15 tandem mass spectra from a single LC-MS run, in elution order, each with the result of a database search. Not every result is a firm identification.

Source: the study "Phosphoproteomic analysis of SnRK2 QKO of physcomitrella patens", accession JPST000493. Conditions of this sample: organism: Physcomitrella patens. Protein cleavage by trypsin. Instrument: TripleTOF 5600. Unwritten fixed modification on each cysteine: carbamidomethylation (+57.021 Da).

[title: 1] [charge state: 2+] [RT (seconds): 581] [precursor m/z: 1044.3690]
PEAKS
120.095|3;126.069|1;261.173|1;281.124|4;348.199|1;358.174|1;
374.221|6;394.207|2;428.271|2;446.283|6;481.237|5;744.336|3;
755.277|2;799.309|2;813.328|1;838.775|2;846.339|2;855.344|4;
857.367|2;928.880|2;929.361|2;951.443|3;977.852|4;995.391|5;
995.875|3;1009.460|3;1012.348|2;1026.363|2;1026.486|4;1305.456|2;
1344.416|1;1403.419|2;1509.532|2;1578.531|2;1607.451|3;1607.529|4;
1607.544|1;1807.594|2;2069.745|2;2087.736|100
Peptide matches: {"EEKEES[Phospho]DDDDMGFSLFD": "strong"}
Mass error: -0.2 ppm
Labelled peaks: 481.237 y4, 1403.419 b11, 1607.529 b13, 1807.594 b15, 977.852 b16++, 1305.456 b11-H3PO4, 1509.532 b13-H3PO4, 755.277 b13-H3PO4++, 838.775 b14-H2O++, 855.344 b15-H3PO4++, 928.880 b16-H3PO4++, 995.391 prec-H3PO4++, 2087.736 prec

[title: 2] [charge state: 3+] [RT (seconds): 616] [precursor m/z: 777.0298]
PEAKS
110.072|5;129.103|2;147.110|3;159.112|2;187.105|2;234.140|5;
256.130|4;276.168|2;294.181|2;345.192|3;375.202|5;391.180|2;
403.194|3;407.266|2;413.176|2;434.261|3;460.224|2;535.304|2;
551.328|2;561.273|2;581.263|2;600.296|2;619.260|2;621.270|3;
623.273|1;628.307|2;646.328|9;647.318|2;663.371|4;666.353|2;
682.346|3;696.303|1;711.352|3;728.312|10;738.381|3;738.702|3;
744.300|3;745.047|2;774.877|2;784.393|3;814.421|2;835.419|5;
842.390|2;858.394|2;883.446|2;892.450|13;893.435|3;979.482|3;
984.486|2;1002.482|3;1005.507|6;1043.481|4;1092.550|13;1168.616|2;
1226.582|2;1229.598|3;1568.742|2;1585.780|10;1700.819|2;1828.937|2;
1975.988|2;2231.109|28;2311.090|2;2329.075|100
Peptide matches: {"SVS[Phospho]FKDPASTHSLGGDQTSISK": "moderate", "S[Phospho]VSFKDPASTHSLGGDQTSISK": "very weak"}
Positional isomers that this scan does not fully resolve.
Labelled peaks for the first candidate: 147.110 y1, 434.261 y4, 535.304 y5, 663.371 y6, 835.419 y8, 892.450 y9, 1005.507 y10, 1092.550 y11, 1229.598 y12, 1585.780 y16, 1700.819 y17, 1828.937 y18, 1975.988 y19, 187.105 b2, 744.300 b6, 619.260 b11++, 129.103 y1-H2O, 784.393 y16-H2O++, 842.390 y17-NH3++, 979.482 y19-H2O++, 256.130 b3-H3PO4, 403.194 b4-H3PO4, 646.328 b6-H3PO4, 814.421 b8-H3PO4, 1002.482 b10-H3PO4, 1226.582 b12-H3PO4, 1568.742 b16-H3PO4, 159.112 a2, 2329.075 prec, 413.176 int(STHS), 110.072 imm H

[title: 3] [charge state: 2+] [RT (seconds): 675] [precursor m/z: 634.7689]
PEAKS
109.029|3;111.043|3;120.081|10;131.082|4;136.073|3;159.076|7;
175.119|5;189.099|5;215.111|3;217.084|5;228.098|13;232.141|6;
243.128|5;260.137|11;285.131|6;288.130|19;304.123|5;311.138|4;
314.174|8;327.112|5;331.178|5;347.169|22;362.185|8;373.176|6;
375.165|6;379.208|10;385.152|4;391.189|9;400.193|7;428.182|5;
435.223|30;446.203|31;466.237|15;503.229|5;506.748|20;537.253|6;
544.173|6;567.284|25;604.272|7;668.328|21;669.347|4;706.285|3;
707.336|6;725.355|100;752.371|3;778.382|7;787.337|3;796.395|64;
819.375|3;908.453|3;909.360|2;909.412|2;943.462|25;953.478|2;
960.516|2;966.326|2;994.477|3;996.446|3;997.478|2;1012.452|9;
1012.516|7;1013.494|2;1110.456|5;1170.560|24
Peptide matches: {"SAS[Phospho]FAGTTSFGR": "very strong"}
Mass error: -0.1 ppm
Labelled peaks: 175.119 y1, 232.141 y2, 379.208 y3, 466.237 y4, 567.284 y5, 668.328 y6, 725.355 y7, 796.395 y8, 943.462 y9, 1110.456 y10, 159.076 b2, 544.173 b5, 215.111 y2-NH3, 362.185 y3-NH3, 707.336 y7-H2O, 778.382 y8-H2O, 506.748 y10-H3PO4++, 228.098 b3-H3PO4, 375.165 b4-H3PO4, 446.203 b5-H3PO4, 503.229 b6-H3PO4, 604.272 b7-H3PO4, 996.446 b11-H3PO4, 131.082 a2, 120.081 imm F

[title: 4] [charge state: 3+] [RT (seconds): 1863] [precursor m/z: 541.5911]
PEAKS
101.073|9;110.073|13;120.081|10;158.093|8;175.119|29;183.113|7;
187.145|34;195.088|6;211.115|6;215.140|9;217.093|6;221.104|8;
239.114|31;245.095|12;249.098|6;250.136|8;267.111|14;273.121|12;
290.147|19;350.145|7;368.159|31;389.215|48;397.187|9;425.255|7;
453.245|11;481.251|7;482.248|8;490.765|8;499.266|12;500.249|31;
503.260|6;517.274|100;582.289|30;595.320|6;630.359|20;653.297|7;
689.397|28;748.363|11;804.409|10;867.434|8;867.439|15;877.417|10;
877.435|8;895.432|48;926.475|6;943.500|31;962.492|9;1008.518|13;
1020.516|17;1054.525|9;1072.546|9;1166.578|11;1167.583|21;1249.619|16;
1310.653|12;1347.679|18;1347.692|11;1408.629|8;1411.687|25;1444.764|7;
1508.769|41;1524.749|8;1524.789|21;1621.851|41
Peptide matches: {"TLTHEPS[Phospho]FIQVDR": "very strong"}
Mass error: +0.8 ppm
Labelled peaks: 175.119 y1, 290.147 y2, 389.215 y3, 517.274 y4, 630.359 y5, 1408.629 y11, 215.140 b2, 453.245 b4, 582.289 b5, 158.093 y1-NH3, 273.121 y2-NH3, 499.266 y4-H2O, 500.249 y4-NH3, 250.136 y4-H2O++, 943.500 y8-H3PO4, 1072.546 y9-H3PO4, 1310.653 y11-H3PO4, 748.363 b7-H3PO4, 895.432 b8-H3PO4, 1008.518 b9-H3PO4, 187.145 a2, 425.255 a4, 221.104 int(TH-H2O), 239.114 int(TH), 249.098 int(HE-H2O), 267.111 int(HE), 350.145 int(THE-H2O), 368.159 int(THE), 110.073 imm H, 120.081 imm F

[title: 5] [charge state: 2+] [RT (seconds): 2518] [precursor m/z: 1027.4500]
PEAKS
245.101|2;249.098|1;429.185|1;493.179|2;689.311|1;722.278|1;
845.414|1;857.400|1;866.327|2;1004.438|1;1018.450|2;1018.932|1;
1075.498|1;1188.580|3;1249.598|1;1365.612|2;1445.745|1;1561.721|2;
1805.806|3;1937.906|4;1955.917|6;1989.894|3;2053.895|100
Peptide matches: {"[Gln->pyro-Glu]-QHPM[Oxidation]PVSVEAIGSSSS[Phospho]SFK": "very weak", "[Gln->pyro-Glu]-QHPM[Oxidation]PVSVEAIGSSSSS[Phospho]FK": "very weak", "[Gln->pyro-Glu]-QHPM[Oxidation]PVSVEAIGSS[Phospho]SSSFK": "very weak", "[Gln->pyro-Glu]-QHPM[Oxidation]PVSVEAIGSSS[Phospho]SSFK": "very weak"}
Positional isomers that this scan does not fully resolve.
Labelled peaks for the first candidate: 722.278 y6, 866.327 y8, 1365.612 y13, 1561.721 y15, 1805.806 y17, 249.098 b2, 493.179 b4, 689.311 b6, 1004.438 b9, 1075.498 b10, 1188.580 b11, 857.400 b8-H2O, 1018.450 prec-H2O++, 1018.932 prec-NH3++, 2053.895 prec

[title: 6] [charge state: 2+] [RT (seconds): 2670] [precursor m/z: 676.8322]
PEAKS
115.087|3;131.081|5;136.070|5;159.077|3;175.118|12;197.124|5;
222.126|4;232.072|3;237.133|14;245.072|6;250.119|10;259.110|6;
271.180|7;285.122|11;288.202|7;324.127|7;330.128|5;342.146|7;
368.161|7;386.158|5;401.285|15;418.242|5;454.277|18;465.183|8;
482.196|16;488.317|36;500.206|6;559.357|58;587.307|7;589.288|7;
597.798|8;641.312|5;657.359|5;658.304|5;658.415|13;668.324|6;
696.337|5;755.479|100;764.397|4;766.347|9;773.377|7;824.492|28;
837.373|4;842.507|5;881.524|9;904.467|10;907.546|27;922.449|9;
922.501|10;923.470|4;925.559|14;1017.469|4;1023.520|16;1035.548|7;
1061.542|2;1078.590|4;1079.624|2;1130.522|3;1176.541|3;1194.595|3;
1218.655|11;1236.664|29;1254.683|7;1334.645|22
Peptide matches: {"ASGNTS[Phospho]PVASLLR": "moderate", "ASGNT[Phospho]SPVASLLR": "very weak"}
Positional isomers that this scan does not fully resolve.
Labelled peaks for the first candidate: 175.118 y1, 288.202 y2, 401.285 y3, 488.317 y4, 559.357 y5, 658.415 y6, 755.479 y7, 1023.520 y9, 1194.595 y11, 597.798 y11++, 641.312 y12++, 159.077 b2, 271.180 y2-NH3, 824.492 y8-H3PO4, 904.467 y8-H2O, 925.559 y9-H3PO4, 589.288 y11-NH3++, 500.206 b6-H3PO4, 696.337 b8-H3PO4, 131.081 a2, 668.324 prec-NH3++

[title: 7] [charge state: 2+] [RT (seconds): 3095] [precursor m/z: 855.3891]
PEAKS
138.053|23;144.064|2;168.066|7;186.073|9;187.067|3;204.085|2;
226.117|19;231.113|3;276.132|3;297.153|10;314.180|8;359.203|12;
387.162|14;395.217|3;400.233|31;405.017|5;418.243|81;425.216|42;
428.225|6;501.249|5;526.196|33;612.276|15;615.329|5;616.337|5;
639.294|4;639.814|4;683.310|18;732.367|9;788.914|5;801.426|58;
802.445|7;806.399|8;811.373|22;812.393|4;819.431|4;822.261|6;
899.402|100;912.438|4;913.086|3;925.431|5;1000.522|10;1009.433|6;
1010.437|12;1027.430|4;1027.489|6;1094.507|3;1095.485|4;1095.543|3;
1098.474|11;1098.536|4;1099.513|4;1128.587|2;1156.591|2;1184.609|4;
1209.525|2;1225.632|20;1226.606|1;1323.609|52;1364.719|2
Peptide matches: {"[Gln->pyro-Glu]-QFQPQAQPYIS[Phospho]PSR": "very strong"}
Mass error: +1.5 ppm
Labelled peaks: 359.203 y3, 526.196 y4, 899.402 y7, 1323.609 y11, 387.162 b3, 612.276 b5, 683.310 b6, 811.373 b7, 428.225 y4-H3PO4, 801.426 y7-H3PO4, 1010.437 y8-NH3, 1000.522 y9-H3PO4, 1128.587 y10-H3PO4, 1209.525 y10-NH3, 1225.632 y11-H3PO4, 231.113 a2, 806.399 prec-H3PO4++, 226.117 int(QP), 276.132 int(FQ), 297.153 int(PQA), 425.216 int(QPQA), 501.249 int(FQPQ)

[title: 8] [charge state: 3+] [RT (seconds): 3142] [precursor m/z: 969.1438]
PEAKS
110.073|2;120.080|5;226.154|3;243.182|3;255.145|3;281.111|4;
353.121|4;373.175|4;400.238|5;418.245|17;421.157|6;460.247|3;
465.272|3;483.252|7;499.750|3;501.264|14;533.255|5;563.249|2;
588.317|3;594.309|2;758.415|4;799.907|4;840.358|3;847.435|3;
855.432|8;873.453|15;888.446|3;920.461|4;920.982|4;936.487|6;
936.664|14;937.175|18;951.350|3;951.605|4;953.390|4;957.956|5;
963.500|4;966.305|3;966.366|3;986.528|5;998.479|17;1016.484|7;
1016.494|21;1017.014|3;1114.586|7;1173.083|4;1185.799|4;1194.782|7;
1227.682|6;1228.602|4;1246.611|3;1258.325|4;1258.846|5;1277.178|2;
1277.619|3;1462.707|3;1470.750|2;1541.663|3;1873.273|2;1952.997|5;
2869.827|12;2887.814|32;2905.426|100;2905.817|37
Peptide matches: {"KGS[Phospho]PLPSSYTLDSQHIQIPTSQPTSR": "moderate"}
Labelled peaks: 460.247 y4, 588.317 y5, 873.453 y8, 986.528 y9, 1114.586 y10, 1227.682 y11, 1228.602 y22++, 353.121 b3, 563.249 b5, 1541.663 b14, 855.432 y8-H2O, 255.145 b3-H3PO4, 847.435 b16-H3PO4++, 936.487 prec-H3PO4+++, 110.073 imm H

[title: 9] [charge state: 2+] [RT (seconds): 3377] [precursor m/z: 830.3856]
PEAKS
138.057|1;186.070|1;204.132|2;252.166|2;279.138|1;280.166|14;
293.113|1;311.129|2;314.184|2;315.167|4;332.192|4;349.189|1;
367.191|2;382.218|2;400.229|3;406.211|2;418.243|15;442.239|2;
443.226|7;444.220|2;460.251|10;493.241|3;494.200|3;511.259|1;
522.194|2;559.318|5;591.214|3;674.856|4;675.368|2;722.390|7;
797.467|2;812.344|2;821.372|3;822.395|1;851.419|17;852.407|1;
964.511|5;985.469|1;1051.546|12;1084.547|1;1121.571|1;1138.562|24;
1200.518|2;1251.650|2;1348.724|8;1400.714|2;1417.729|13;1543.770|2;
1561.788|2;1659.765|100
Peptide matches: {"GSS[Phospho]PLSSIEYVQQGK": "strong", "GS[Phospho]SPLSSIEYVQQGK": "very weak"}
Positional isomers that this scan does not fully resolve.
Mass error: +0.8 ppm
Labelled peaks for the first candidate: 204.132 y2, 332.192 y3, 460.251 y4, 559.318 y5, 722.390 y6, 851.419 y7, 964.511 y8, 1051.546 y9, 1138.562 y10, 1251.650 y11, 1348.724 y12, 674.856 y12++, 522.194 b5, 1200.518 b11, 315.167 y3-NH3, 442.239 y4-H2O, 443.226 y4-NH3, 1417.729 y13-H3PO4, 311.129 b4-H3PO4, 511.259 b6-H3PO4, 591.214 b6-H2O, 494.200 a5, 821.372 prec-H2O++, 1659.765 prec, 293.113 int(EY)

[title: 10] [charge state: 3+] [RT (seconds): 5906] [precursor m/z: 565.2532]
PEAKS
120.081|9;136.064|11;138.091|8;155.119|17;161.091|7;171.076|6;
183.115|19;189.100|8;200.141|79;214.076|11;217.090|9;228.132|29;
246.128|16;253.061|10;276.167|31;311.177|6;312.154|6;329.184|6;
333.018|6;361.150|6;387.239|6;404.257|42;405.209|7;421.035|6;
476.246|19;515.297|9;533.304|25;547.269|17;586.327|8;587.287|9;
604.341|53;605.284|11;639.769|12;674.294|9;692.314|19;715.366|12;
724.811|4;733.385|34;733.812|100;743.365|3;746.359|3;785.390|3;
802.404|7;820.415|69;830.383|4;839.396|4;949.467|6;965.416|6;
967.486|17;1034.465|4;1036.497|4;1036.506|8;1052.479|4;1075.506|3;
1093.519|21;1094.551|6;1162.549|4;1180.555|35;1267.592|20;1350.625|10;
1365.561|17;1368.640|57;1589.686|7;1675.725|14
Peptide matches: {"NLTSSGS[Phospho]FSEAETRK": "very strong"}
Mass error: +1.3 ppm
Labelled peaks: 404.257 y3, 533.304 y4, 604.341 y5, 733.385 y6, 820.415 y7, 967.486 y8, 639.769 y11++, 1365.561 y12, 733.812 y13++, 228.132 b2, 329.184 b3, 387.239 y3-NH3, 515.297 y4-H2O, 586.327 y5-H2O, 715.366 y6-H2O, 802.404 y7-H2O, 949.467 y8-H2O, 1036.506 y9-H3PO4, 1093.519 y10-H3PO4, 547.269 y10-H3PO4++, 1180.555 y11-H3PO4, 1267.592 y12-H3PO4, 1368.640 y13-H3PO4, 724.811 y13-H2O++, 311.177 b3-H2O, 312.154 b3-NH3, 200.141 a2, 120.081 imm F

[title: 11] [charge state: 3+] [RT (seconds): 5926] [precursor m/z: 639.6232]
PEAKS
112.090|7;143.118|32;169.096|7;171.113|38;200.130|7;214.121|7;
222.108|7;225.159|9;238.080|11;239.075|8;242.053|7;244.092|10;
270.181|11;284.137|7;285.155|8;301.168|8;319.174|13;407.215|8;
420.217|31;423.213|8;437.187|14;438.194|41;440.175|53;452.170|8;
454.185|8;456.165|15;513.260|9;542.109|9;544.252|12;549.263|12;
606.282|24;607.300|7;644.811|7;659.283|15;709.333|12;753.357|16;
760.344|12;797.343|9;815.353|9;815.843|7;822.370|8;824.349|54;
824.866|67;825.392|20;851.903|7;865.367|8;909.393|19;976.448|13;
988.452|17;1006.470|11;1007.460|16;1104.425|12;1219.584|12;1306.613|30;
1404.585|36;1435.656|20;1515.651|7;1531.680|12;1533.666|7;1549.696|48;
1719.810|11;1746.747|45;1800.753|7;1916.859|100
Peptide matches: {"VAVNESGRPSS[Phospho]FGETSGR": "strong", "VAVNESGRPS[Phospho]SFGETSGR": "very weak"}
Positional isomers that this scan does not fully resolve.
Mass error: +2.7 ppm
Labelled peaks for the first candidate: 319.174 y3, 420.217 y4, 549.263 y5, 606.282 y6, 753.357 y7, 1104.425 y10, 659.283 y12++, 1404.585 y13, 824.349 y15++, 1746.747 y16, 909.393 y17++, 171.113 b2, 270.181 b3, 513.260 b5, 407.215 b8++, 822.370 y8-H3PO4, 452.170 y8-NH3++, 1006.470 y10-H3PO4, 1219.584 y12-H3PO4, 1306.613 y13-H3PO4, 1435.656 y14-H3PO4, 1549.696 y15-H3PO4, 865.367 y16-NH3++, 1719.810 y17-H3PO4, 1800.753 y17-NH3, 607.300 b12-H3PO4++, 143.118 a2, 1916.859 prec, 244.092 int(NE), 285.155 int(AVN)

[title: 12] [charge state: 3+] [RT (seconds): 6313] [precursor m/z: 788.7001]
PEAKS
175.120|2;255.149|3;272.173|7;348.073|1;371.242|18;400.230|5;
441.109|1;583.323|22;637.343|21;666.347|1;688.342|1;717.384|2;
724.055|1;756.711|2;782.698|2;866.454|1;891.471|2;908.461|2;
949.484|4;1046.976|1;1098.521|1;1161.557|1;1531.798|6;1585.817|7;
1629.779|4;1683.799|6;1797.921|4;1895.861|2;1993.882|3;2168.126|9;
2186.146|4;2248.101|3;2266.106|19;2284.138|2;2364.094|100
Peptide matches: {"VGSRPGT[Phospho]PGGVSSRPQT[Phospho]PDVPR": "moderate", "VGSRPGTPGGVS[Phospho]SRPQT[Phospho]PDVPR": "very weak", "VGSRPGTPGGVSS[Phospho]RPQT[Phospho]PDVPR": "very weak"}
Positional isomers that this scan does not fully resolve.
Labelled peaks for the first candidate: 175.120 y1, 272.173 y2, 371.242 y3, 583.323 y5, 1629.779 y15, 400.230 b4, 1046.976 b20++, 255.149 y2-NH3, 891.471 y8-H3PO4, 1531.798 y15-H3PO4, 637.343 b7-H3PO4, 1683.799 b17-H3PO4, 782.698 prec-H2O+++, 2364.094 prec

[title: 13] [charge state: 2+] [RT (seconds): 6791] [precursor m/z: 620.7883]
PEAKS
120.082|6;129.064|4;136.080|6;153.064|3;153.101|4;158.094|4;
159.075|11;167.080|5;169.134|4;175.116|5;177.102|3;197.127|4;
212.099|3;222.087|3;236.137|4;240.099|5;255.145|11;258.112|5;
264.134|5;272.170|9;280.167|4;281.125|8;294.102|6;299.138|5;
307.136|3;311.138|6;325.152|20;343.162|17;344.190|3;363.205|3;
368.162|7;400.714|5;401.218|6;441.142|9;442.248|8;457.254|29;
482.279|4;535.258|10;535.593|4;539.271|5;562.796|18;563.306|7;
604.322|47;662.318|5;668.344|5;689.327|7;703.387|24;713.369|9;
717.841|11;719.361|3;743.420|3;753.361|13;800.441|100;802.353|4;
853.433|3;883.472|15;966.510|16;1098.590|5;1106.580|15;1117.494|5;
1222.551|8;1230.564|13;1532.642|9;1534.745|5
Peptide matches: {"TGTT[Phospho]PVFGQPR": "very strong"}
Mass error: -2.3 ppm
Labelled peaks: 175.116 y1, 272.170 y2, 457.254 y4, 604.322 y5, 703.387 y6, 800.441 y7, 159.075 b2, 441.142 b4, 158.094 y1-NH3, 255.145 y2-NH3, 883.472 y8-H3PO4, 442.248 y8-H3PO4++, 343.162 b4-H3PO4, 169.134 int(PV-CO), 197.127 int(PV), 401.218 int(PVFG), 120.082 imm F

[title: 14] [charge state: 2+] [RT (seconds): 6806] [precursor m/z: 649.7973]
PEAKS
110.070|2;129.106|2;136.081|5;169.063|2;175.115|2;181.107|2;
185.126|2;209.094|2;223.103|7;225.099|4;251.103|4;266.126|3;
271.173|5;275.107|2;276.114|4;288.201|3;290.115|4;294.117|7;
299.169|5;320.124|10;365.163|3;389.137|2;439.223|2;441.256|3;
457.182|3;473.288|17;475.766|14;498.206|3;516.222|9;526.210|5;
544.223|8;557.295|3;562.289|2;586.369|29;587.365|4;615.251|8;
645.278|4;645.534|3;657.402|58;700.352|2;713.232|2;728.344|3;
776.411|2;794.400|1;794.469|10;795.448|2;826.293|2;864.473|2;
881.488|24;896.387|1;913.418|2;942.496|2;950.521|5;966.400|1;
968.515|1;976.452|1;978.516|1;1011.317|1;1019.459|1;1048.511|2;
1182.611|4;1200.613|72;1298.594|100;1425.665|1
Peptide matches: {"SYS[Phospho]SHALGQLR": "very strong"}
Mass error: -1.2 ppm
Labelled peaks: 288.201 y2, 473.288 y4, 586.369 y5, 657.402 y6, 794.469 y7, 881.488 y8, 441.256 y8++, 1048.511 y9, 251.103 b2, 713.232 b6, 271.173 y2-NH3, 864.473 y8-NH3, 950.521 y9-H3PO4, 475.766 y9-H3PO4++, 557.295 y10-H3PO4++, 320.124 b3-H3PO4, 544.223 b5-H3PO4, 615.251 b6-H3PO4, 728.344 b7-H3PO4, 913.418 b9-H3PO4, 1298.594 prec, 225.099 int(SH), 110.070 imm H

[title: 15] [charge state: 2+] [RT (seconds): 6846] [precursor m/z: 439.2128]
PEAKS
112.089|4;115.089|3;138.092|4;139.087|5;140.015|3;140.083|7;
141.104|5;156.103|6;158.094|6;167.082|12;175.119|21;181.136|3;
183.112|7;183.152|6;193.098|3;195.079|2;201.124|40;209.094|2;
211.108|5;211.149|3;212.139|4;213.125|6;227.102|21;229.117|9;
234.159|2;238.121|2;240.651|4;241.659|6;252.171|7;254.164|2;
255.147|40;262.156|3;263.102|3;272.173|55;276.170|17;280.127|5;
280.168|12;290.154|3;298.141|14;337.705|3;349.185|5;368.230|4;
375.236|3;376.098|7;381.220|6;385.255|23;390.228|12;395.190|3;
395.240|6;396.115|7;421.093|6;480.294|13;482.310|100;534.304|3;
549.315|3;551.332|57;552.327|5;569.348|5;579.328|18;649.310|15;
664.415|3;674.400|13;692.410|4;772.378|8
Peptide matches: {"DLS[Phospho]PLPR": "very strong"}
Mass error: +0.5 ppm
Labelled peaks: 175.119 y1, 272.173 y2, 385.255 y3, 482.310 y4, 241.659 y4++, 649.310 y5, 229.117 b2, 396.115 b3, 158.094 y1-NH3, 254.164 y2-H2O, 255.147 y2-NH3, 368.230 y3-NH3, 551.332 y5-H3PO4, 276.170 y5-H3PO4++, 664.415 y6-H3PO4, 211.108 b2-H2O, 298.141 b3-H3PO4, 395.190 b4-H3PO4, 201.124 a2, 390.228 prec-H3PO4++, 112.089 imm R-NH3